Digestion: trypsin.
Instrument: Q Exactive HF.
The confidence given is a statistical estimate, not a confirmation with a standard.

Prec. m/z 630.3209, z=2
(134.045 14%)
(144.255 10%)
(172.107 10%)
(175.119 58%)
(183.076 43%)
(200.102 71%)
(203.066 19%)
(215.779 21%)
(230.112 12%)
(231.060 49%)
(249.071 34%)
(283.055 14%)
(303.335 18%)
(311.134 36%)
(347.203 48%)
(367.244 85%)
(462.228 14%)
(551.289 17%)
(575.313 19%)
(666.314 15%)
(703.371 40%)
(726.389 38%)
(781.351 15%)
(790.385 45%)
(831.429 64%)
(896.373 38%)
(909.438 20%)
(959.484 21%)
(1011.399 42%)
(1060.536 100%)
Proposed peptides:
  AQTQQQLDATR (confidence 0.99)
PTMs: none
Explained intensity: 49%
Neutral mass: 1258.627 Da
Assignments:
a2	172.107
y1	175.119
b2-NH3	183.076
b2	200.102
int. QT	230.112
y3	347.203
y4	462.228
y5	575.313
y6	703.371
y7	831.429
y8	959.484
y9	1060.536